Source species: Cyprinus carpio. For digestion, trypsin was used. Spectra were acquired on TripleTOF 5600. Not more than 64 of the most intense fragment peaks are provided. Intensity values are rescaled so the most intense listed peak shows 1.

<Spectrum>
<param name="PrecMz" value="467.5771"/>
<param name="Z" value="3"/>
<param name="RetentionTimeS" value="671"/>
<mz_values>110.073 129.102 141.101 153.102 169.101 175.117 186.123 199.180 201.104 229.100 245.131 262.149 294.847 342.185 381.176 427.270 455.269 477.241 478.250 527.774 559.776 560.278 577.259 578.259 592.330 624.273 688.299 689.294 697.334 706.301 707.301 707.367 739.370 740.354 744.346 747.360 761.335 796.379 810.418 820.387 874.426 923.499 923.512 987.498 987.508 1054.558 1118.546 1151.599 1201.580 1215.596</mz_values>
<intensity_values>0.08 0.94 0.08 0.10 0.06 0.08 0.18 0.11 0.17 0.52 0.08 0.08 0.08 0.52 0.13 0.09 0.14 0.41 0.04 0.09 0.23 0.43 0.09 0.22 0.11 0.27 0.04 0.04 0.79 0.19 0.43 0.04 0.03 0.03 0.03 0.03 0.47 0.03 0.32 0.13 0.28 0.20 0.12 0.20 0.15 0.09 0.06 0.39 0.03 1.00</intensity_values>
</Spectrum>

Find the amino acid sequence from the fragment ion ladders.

The precursor ion at m/z 467.5771 carries charge 3+, so its neutral mass is 1399.709 Da.

y series (read from the C-terminus; start 19.018, water plus a proton):
y1 175.117: +156.099 = R
y2 262.149: +87.032 = S
y? 477.241: +215.092 = tentatively N + T, or Q + S, order unknown
y? 624.273: +147.032 = M(+15.99)
y? 761.335: +137.062 = H
y? 874.426: +113.091 = L/I
y? 987.508: +113.082 = L/I
y? 1118.546: +131.038 = M
y? 1215.596: +97.050 = P
Remainder from the last y ion to MH+: 185.12 = tentatively G + K, order unknown

Result: {185.12}PMLLHM(+15.99){215.092}SR, incomplete where a mass is shown. L = Leu or Ile.

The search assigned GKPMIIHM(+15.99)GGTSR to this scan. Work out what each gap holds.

GK accounts for the 185.12 gap (calc. 185.116).
GGT accounts for the 215.092 gap (calc. 215.091).
Calculated mass 1399.706 Da; observed 1399.709 Da.

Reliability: high
Explained peaks: {"immonium H": 110.073, "y1": 175.117, "b2": 186.123, "y2": 262.149, "internal PMI": 342.185, "y7(2+)": 381.176, "internal PMII": 455.269, "y5": 477.241, "y10-CH4SO(2+)": 527.774, "y10(2+)": 559.776, "y6-CH4SO": 560.278, "internal PMIIH": 592.330, "y6": 624.273, "y7-CH4SO": 697.334, "y7": 761.335, "y8-CH4SO": 810.418, "y8": 874.426, "y9-CH4SO": 923.499, "y9": 987.508, "y10": 1118.546, "y11-CH4SO": 1151.599, "y11": 1215.596}